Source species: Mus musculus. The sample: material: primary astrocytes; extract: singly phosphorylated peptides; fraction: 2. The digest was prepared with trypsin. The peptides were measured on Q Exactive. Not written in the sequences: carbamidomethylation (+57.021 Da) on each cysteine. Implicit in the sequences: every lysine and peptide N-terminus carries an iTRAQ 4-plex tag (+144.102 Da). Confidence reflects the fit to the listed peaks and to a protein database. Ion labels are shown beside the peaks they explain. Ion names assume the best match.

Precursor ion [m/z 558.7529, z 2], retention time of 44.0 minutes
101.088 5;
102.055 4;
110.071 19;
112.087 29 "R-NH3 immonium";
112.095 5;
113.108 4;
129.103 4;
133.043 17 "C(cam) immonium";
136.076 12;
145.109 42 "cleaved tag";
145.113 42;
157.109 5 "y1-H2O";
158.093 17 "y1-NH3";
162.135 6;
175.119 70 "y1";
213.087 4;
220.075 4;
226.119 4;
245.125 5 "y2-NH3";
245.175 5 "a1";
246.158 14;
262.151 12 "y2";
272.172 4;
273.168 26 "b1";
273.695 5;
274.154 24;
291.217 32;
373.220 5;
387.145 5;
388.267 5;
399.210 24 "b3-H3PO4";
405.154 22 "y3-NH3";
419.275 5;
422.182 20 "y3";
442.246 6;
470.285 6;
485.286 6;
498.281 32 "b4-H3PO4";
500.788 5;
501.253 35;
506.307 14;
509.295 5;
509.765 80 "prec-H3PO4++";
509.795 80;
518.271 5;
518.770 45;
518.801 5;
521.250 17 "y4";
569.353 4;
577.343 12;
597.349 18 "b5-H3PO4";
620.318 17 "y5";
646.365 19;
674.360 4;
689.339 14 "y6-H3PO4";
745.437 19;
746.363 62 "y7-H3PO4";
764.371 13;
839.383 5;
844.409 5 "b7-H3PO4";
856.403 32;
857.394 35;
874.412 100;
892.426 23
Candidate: QGS(ph)VVCSR
Chance of being right: 99%
Modified residues: phosphorylation on S3 | Molecular formula: C38[13C]3H74N14[15N]O17PS | Calculated mass: 1115.4916 Da | Bonds covered: 6 of 7 | Organism: Mus musculus | Residues the ladder does not order: G2-S3